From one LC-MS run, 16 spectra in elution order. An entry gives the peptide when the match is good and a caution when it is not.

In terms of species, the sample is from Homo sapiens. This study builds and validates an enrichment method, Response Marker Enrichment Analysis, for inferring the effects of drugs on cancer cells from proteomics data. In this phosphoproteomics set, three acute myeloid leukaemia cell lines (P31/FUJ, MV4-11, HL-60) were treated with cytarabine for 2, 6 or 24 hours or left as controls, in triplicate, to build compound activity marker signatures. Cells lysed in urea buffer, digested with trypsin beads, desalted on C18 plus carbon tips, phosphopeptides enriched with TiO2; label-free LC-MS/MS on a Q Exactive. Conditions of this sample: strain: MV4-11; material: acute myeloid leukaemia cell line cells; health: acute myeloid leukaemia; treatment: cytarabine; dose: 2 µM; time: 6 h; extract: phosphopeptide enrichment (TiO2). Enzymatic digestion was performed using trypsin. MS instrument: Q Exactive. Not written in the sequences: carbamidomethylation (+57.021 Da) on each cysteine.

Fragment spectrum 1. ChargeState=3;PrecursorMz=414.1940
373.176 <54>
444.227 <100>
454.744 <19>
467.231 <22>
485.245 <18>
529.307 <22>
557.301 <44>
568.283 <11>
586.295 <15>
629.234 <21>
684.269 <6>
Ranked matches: {"RTDALTSS[Phospho]PGR": "about even", "RTDALTS[Phospho]SPGR": "less likely"}
Localization is not certain.
Protein: DNA replication licensing factor MCM2 (MCM2, P49736)
What each peak is (top candidate): 444.227 = b4+, 373.176 = b3+, 557.301 = b5+, 529.307 = a5+, 485.245 = y5-H3PO4+, 586.295 = y6-H3PO4+, 684.269 = y6+

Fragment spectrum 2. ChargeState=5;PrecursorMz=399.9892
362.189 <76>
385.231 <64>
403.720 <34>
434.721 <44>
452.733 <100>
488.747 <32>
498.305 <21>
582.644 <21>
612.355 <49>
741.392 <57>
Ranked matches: {"TS[Phospho]SKHKEDVYENLHTK": "less likely", "TSS[Phospho]KHKEDVYENLHTK": "less likely", "T[Phospho]SSKHKEDVYENLHTK": "less likely"}
Localization is not certain.
Protein: Tyrosine-protein phosphatase non-receptor type 6 (PTPN6, P29350)
What each peak is (top candidate): 452.733 = y7++, 362.189 = y6-H2O++, 741.392 = y6+, 612.355 = y5+, 498.305 = y4+

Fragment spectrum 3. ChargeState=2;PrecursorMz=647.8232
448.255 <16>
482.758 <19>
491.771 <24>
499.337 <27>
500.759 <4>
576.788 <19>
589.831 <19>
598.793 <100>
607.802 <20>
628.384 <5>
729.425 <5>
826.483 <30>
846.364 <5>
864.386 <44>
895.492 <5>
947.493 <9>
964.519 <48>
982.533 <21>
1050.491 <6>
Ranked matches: {"TLSS[Phospho]PTEPVKR": "highly likely"}
Formula: C52H92N15O21P
Intensity explained: 31%
Bonds covered: 4 of 10
Protein: Proteasome subunit beta type-10 (PSMB10, P40306)
What each peak is: 826.483 = y7+, 499.337 = y4+, 491.771 = y9-H3PO4++, 982.533 = y9-H3PO4+, 448.255 = y8-H3PO4++, 628.384 = y5+, 729.425 = y6+, 895.492 = y8-H3PO4+

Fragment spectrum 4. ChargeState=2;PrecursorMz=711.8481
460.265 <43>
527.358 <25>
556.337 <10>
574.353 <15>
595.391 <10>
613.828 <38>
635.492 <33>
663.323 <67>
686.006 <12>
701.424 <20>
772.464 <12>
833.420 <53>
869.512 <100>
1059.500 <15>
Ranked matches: {"T[Phospho]PTSSPASSPLVAK": "about even", "TPTSS[Phospho]PASSPLVAK": "less likely", "TPTS[Phospho]SPASSPLVAK": "less likely", "TPT[Phospho]SSPASSPLVAK": "less likely"}
Localization is not certain.
Protein: Ribosomal RNA processing protein 1 homolog B (RRP1B, Q14684)
What each peak is (top candidate): 869.512 = y9+, 527.358 = y5+, 701.424 = y7+, 772.464 = y8+

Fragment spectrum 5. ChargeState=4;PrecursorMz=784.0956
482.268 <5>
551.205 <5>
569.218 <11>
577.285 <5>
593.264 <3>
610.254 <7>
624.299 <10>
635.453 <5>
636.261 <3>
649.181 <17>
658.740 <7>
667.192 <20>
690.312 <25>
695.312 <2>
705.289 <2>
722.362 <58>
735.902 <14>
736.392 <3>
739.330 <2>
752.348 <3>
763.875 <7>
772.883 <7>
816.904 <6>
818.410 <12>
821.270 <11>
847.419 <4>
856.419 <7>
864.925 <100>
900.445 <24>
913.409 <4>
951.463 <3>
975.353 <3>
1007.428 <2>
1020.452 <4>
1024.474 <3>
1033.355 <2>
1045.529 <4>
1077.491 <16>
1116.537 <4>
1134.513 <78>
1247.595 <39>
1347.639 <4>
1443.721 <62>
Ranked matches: {"SHMS[Phospho]GSPGPGGSNTAPSTPVIGGSDKPGMEEK": "about even", "SHMSGS[Phospho]PGPGGSNTAPSTPVIGGSDKPGMEEK": "less likely", "S[Phospho]HMSGSPGPGGSNTAPSTPVIGGSDKPGMEEK": "less likely"}
Localization is not certain.
Protein: Extended synaptotagmin-2 (ESYT2, A0FGR8)
What each peak is (top candidate): 864.925 = y17++, 1134.513 = y11+, 1443.721 = y14+, 722.362 = y14++, 1247.595 = y12+, 690.312 = y6+, 900.445 = y18++, 667.192 = b6+, 649.181 = b6-H2O+, 1077.491 = y10+, 818.410 = y7+, 569.218 = b6-H3PO4+, 821.270 = b8+, 624.299 = y12++, 856.419 = y17-NH3++, 658.740 = b14-H2O++, 763.875 = y15-H2O++, 772.883 = y15++, 1020.452 = y9+, 975.353 = b10+, 593.264 = y5+, 695.312 = y29++++

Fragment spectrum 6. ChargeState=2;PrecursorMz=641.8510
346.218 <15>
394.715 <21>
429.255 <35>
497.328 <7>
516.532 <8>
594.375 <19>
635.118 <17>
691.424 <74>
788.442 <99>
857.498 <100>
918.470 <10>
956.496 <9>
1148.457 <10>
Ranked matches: {"TLIPS[Phospho]PPPRPK": "highly likely"}
Formula: C56H96N15O17P
Intensity explained: 59%
Bonds covered: 3 of 10
Protein: ADP-ribosylation factor-binding protein GGA3 (GGA3, Q9NZ52)
What each peak is: 857.498 = y8-H3PO4+, 691.424 = y6+, 429.255 = y8-H3PO4++, 594.375 = y5+, 346.218 = y6++, 497.328 = y4+

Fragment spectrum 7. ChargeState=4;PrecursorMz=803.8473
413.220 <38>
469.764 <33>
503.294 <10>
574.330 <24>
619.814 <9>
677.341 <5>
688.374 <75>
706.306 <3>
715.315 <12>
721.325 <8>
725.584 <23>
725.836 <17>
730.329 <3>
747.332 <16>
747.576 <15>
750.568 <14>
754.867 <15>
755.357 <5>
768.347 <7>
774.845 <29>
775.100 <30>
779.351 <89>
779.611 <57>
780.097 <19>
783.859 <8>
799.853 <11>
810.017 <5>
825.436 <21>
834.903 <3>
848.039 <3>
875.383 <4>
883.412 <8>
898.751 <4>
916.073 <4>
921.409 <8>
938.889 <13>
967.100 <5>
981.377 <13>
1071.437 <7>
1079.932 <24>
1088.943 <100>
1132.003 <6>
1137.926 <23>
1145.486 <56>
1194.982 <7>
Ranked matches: {"KS[Phospho]HSANDSEEFFREDDGGADLHNATNLR": "less likely", "KSHS[Phospho]ANDSEEFFREDDGGADLHNATNLR": "less likely", "KSHSANDS[Phospho]EEFFREDDGGADLHNATNLR": "less likely"}
Localization is not certain.
Protein: Uncharacterized protein KIAA0930 (KIAA0930, Q6ICG6)
What each peak is (top candidate): 1088.943 = b20-H3PO4++, 779.351 = precursor-H3PO4++++, 688.374 = y6+, 1145.486 = b21-H3PO4++, 413.220 = y7++, 469.764 = y8++, 574.330 = y5+, 1137.926 = b20++, 825.436 = y7+, 725.836 = y14-H2O++, 938.889 = b16-H3PO4++, 503.294 = y4+, 619.814 = y12++

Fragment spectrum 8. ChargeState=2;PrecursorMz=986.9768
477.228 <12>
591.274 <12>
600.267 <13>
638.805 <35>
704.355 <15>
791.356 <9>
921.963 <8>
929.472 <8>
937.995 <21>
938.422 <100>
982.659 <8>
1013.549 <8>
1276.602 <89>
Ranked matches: {"AHQGTGAGIS[Phospho]PVILNSGEGK": "about even", "AHQGT[Phospho]GAGISPVILNSGEGK": "less likely"}
Localization is not certain.
What each peak is (top candidate): 1276.602 = y12-NH3+, 638.805 = y12-NH3++, 937.995 = precursor-H3PO4++, 704.355 = y7+, 591.274 = y6+, 477.228 = y5+, 1013.549 = y10+

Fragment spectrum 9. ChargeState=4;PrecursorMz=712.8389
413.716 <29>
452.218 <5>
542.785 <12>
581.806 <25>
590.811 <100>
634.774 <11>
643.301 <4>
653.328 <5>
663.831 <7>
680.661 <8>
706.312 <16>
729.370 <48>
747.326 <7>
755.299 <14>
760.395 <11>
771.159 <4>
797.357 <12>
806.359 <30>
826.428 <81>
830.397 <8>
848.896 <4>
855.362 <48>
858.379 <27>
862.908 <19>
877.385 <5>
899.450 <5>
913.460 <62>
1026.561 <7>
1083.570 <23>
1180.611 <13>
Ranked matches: {"LS[Phospho]PHAFKTESGEETDLISPPQEEVK": "about even", "LSPHAFKTES[Phospho]GEETDLISPPQEEVK": "less likely", "LSPHAFKT[Phospho]ESGEETDLISPPQEEVK": "less likely"}
Localization is not certain.
Protein: Trans-Golgi network integral membrane protein 2 (TGOLN2, O43493)
What each peak is (top candidate): 826.428 = y7+, 913.460 = y8+, 855.362 = b15++, 729.370 = y6+, 806.359 = b15-H3PO4++, 413.716 = y7++, 862.908 = b16-H3PO4++, 1026.561 = y9+, 747.326 = b13++

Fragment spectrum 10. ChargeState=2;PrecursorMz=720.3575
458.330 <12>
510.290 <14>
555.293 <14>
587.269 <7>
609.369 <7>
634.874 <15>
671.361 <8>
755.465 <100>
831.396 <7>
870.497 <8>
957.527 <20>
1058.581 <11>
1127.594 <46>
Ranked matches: {"TIS[Phospho]TSDPAEVLVK": "more likely than not", "T[Phospho]ISTSDPAEVLVK": "less likely", "TIST[Phospho]SDPAEVLVK": "less likely"}
Localization is not certain.
Protein: Protein LYRIC (MTDH, Q86UE4)
What each peak is (top candidate): 755.465 = y7+, 1127.594 = y11-H3PO4+, 957.527 = y9+, 510.290 = internal PAEVL, 458.330 = y4+, 1058.581 = y10+, 870.497 = y8+, 671.361 = precursor-H3PO4++, 587.269 = b6-H3PO4+

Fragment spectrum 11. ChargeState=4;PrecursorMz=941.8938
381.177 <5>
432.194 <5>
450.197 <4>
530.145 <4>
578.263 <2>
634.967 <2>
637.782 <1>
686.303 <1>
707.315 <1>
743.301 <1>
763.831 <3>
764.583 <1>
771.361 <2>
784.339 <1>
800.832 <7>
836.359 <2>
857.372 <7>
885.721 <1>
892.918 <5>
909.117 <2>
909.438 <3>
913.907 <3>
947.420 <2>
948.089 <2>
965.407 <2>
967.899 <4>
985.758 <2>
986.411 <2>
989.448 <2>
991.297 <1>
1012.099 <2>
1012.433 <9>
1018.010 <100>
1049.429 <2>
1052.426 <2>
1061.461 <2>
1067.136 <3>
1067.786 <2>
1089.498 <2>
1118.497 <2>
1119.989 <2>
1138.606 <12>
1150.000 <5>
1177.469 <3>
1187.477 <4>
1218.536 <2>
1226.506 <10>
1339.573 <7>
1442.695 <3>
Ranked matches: {"[Gln->pyro-Glu]-QS[Phospho]VTSFPDADAFHHQVHDDDLLSSSEEECKDR": "about even", "[Gln->pyro-Glu]-QSVT[Phospho]SFPDADAFHHQVHDDDLLSSSEEECKDR": "less likely", "[Gln->pyro-Glu]-QSVTS[Phospho]FPDADAFHHQVHDDDLLSSSEEECKDR": "less likely"}
Localization is not certain.
Protein: Emerin (EMD, P50402)
What each peak is (top candidate): 1226.506 = y10+, 1339.573 = y11+, 381.177 = b4-H3PO4+, 1150.000 = y19++, 967.899 = y16++, 1067.136 = y27+++, 947.420 = y24+++, 1052.426 = y8+, 1218.536 = y20++, 985.758 = y25+++, 965.407 = y7+, 578.263 = y4+, 836.359 = y6+, 707.315 = y5+, 784.339 = y13++

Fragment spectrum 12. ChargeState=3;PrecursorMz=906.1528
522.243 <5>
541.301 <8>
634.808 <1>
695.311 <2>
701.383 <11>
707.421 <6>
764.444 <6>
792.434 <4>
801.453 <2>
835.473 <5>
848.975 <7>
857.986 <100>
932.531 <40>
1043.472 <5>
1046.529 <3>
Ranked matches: {"SKS[Phospho]PPKVPIVIQDDSLPAGPPPQIR": "about even", "S[Phospho]KSPPKVPIVIQDDSLPAGPPPQIR": "less likely", "SKSPPKVPIVIQDDS[Phospho]LPAGPPPQIR": "less likely"}
Localization is not certain.
What each peak is (top candidate): 932.531 = y9+, 764.444 = y7+, 707.421 = y6+, 835.473 = y8+

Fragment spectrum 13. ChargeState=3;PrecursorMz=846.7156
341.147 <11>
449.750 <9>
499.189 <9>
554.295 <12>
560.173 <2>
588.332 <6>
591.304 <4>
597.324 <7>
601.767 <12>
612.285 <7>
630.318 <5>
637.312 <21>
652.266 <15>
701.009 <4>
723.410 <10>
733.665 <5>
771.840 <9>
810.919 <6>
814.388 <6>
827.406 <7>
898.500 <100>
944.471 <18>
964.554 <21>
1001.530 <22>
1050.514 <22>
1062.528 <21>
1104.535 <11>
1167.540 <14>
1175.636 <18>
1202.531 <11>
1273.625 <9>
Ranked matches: {"GPGEPDS[Phospho]PTPLHPPT[Phospho]PPILSTDR": "about even", "GPGEPDSPT[Phospho]PLHPPT[Phospho]PPILSTDR": "less likely"}
Localization is not certain.
Protein: Histone-lysine N-methyltransferase 2A (KMT2A, Q03164)
What each peak is (top candidate): 898.500 = y8+, 1050.514 = y19-H3PO4++, 637.312 = y11++, 944.471 = y17-H3PO4++, 1175.636 = y11-H3PO4+, 1167.540 = b12-H3PO4+, 341.147 = b4+, 1273.625 = y11+, 449.750 = y8++, 771.840 = b15-H3PO4++, 588.332 = y11-H3PO4++, 810.919 = y14++, 591.304 = y5+

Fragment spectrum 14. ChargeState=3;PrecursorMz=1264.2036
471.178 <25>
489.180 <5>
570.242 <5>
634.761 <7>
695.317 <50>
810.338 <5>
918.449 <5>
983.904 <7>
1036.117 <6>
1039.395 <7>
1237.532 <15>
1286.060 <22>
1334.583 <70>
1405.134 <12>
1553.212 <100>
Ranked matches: {"[Acetyl]-SEETVPEAAS[Phospho]PPPPQGQPYFDRFSEDDPEYMR": "more likely than not"}
What each peak is: 1334.583 = y22++, 695.317 = y5+, 1286.060 = y21++, 1237.532 = y20++, 983.904 = y15++, 570.242 = b5-H2O+, 489.180 = b4+, 810.338 = y6+

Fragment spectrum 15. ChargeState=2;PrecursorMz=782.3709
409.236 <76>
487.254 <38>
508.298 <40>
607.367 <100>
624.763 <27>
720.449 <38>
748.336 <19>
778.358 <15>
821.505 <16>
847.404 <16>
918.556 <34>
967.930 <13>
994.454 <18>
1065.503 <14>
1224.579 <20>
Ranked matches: {"TVPS[Phospho]T[Phospho]PTLVVPHR": "about even", "T[Phospho]VPST[Phospho]PTLVVPHR": "less likely", "T[Phospho]VPS[Phospho]TPTLVVPHR": "less likely"}
Localization is not certain.
Protein: Nucleoprotein TPR (TPR, P12270)
What each peak is (top candidate): 607.367 = y5+, 409.236 = y3+, 508.298 = y4+, 720.449 = y6+, 918.556 = y8+, 821.505 = y7+

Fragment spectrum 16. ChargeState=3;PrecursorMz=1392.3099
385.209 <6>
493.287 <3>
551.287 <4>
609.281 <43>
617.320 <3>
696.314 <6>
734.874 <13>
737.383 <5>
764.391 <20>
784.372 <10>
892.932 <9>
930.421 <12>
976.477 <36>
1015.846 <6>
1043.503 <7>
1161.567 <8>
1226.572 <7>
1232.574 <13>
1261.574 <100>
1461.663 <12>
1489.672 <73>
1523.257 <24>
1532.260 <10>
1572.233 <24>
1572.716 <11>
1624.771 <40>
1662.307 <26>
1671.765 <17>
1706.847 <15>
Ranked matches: {"LAEAPSPAPTPSPT[Phospho]PVEDLGPQTSTSPGRLS[Phospho]PDFAEELR": "less likely", "LAEAPSPAPTPS[Phospho]PTPVEDLGPQTSTSPGRLS[Phospho]PDFAEELR": "less likely", "LAEAPSPAPT[Phospho]PSPTPVEDLGPQTSTSPGRLS[Phospho]PDFAEELR": "less likely", "LAEAPSPAPTPSPTPVEDLGPQTSTS[Phospho]PGRLS[Phospho]PDFAEELR": "less likely"}
Localization is not certain.
What each peak is (top candidate): 976.477 = y8+, 1572.233 = y28++, 764.391 = y6+, 734.874 = y13-H3PO4++, 385.209 = b4+, 737.383 = b8+, 551.287 = b6-H2O+, 617.320 = y5+